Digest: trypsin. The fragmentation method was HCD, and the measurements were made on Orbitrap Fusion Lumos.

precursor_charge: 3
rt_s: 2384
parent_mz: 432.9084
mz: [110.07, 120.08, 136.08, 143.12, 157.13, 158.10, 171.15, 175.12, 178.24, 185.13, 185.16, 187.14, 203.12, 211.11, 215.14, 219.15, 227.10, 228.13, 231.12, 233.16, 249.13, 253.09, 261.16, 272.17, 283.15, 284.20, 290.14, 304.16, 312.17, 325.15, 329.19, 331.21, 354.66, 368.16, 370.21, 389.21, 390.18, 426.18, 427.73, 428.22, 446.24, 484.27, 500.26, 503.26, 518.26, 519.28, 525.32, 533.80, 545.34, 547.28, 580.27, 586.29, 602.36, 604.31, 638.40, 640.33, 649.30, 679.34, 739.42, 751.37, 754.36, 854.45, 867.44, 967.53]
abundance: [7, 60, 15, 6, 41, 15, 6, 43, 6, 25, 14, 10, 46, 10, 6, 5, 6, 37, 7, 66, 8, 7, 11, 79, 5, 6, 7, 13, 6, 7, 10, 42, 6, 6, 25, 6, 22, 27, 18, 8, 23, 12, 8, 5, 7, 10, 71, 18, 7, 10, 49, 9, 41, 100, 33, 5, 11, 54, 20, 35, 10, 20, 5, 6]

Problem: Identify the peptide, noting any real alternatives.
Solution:
* MVVIDHGGLVTR | 0.99

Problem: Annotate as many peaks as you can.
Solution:
m/z 175.12: y1
m/z 545.34: y5
m/z 602.36: y6
m/z 739.42: y7
m/z 370.21: y7^2
m/z 854.45: y8
m/z 427.73: y8^2
m/z 967.53: y9
m/z 484.27: y9^2
m/z 533.80: y10^2
m/z 231.12: b2
m/z 203.12: a2
m/z 228.13: internal GGL
m/z 110.07: imm(H)

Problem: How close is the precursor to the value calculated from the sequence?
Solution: Error +1.1 ppm vs. calculated m/z 432.9079.

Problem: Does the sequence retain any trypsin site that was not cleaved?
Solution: Count: 0.

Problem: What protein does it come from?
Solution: Peptidase M23B (Moth_2422, Q2RFT5), residues 411 to 422; it is shared, with other genes numbering 1.

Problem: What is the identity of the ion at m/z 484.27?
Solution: The ion observed at m/z 484.27 is y9^2. It represents the last 9 residues (IDHGGLVTR), charge 2+.